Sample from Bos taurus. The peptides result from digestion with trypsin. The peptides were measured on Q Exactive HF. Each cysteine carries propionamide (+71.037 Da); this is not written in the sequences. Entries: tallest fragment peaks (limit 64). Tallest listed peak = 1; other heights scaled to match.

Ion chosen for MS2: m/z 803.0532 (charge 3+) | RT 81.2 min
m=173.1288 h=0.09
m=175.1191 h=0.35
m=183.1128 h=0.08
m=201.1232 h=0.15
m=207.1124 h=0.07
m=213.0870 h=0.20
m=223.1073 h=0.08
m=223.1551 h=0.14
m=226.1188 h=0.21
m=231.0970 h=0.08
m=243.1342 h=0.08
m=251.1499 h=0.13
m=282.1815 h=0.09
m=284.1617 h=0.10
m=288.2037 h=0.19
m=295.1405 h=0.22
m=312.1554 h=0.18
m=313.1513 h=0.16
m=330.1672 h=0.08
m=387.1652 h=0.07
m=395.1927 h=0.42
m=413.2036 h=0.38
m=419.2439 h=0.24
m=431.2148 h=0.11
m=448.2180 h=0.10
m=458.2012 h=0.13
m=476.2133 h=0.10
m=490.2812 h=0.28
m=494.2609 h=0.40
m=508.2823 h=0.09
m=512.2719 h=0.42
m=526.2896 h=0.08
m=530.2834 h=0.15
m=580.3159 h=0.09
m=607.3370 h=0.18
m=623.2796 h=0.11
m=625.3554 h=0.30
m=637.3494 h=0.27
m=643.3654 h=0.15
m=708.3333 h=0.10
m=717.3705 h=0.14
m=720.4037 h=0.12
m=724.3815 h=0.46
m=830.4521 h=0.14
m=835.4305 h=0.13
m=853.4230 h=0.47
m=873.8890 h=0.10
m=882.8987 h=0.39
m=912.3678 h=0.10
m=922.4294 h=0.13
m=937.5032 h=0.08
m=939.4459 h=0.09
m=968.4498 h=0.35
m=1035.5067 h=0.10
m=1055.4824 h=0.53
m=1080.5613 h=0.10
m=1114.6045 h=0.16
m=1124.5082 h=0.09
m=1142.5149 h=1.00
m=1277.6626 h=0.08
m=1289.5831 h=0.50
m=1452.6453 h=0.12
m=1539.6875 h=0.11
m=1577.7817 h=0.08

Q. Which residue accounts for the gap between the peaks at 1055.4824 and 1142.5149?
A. Gap 87.0325: serine (S), residue mass 87.0320.

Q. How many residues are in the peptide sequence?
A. Its length is 22 residues.

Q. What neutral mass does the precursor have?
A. 2406.138 Da, which is the difference m/z − 1.00728 multiplied by 3.

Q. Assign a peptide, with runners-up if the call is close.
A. ETVTVLPGASYFSSDESFAMIR
Match probability: 0.99
Runners-up: none in contention

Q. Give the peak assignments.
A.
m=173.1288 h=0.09 [TV-CO internal]
m=175.1191 h=0.35 [y1]
m=183.1128 h=0.08 [TV-H2O internal]
m=201.1232 h=0.15 [TV internal]
m=207.1124 h=0.07 [?]
m=213.0870 h=0.20 [b2-H2O]
m=223.1073 h=0.08 [?]
m=223.1551 h=0.14 [?]
m=226.1188 h=0.21 [PGA internal]
m=231.0970 h=0.08 [b2]
m=243.1342 h=0.08 [?]
m=251.1499 h=0.13 [?]
m=282.1815 h=0.09 [?]
m=284.1617 h=0.10 [?]
m=288.2037 h=0.19 [y2]
m=295.1405 h=0.22 [?]
m=312.1554 h=0.18 [b3-H2O]
m=313.1513 h=0.16 [PGAS internal]
m=330.1672 h=0.08 [b3]
m=387.1652 h=0.07 [?]
m=395.1927 h=0.42 [?]
m=413.2036 h=0.38 [b4-H2O]
m=419.2439 h=0.24 [y3]
m=431.2148 h=0.11 [b4]
m=448.2180 h=0.10 [?]
m=458.2012 h=0.13 [?]
m=476.2133 h=0.10 [y8-NH3++]
m=490.2812 h=0.28 [y4]
m=494.2609 h=0.40 [?]
m=508.2823 h=0.09 [?]
m=512.2719 h=0.42 [b5-H2O]
m=526.2896 h=0.08 [?]
m=530.2834 h=0.15 [b5]
m=580.3159 h=0.09 [?]
m=607.3370 h=0.18 [?]
m=623.2796 h=0.11 [PGASYF internal]
m=625.3554 h=0.30 [b6-H2O]
m=637.3494 h=0.27 [y5]
m=643.3654 h=0.15 [b6]
m=708.3333 h=0.10 [?]
m=717.3705 h=0.14 [?]
m=720.4037 h=0.12 [?]
m=724.3815 h=0.46 [y6]
m=830.4521 h=0.14 [?]
m=835.4305 h=0.13 [?]
m=853.4230 h=0.47 [y7]
m=873.8890 h=0.10 [y16-H2O++]
m=882.8987 h=0.39 [y16++]
m=912.3678 h=0.10 [?]
m=922.4294 h=0.13 [?]
m=937.5032 h=0.08 [b10-H2O]
m=939.4459 h=0.09 [y17++]
m=968.4498 h=0.35 [y8]
m=1035.5067 h=0.10 [?]
m=1055.4824 h=0.53 [y9]
m=1080.5613 h=0.10 [?]
m=1114.6045 h=0.16 [?]
m=1124.5082 h=0.09 [y10-H2O]
m=1142.5149 h=1.00 [y10]
m=1277.6626 h=0.08 [?]
m=1289.5831 h=0.50 [y11]
m=1452.6453 h=0.12 [y12]
m=1539.6875 h=0.11 [y13]
m=1577.7817 h=0.08 [?]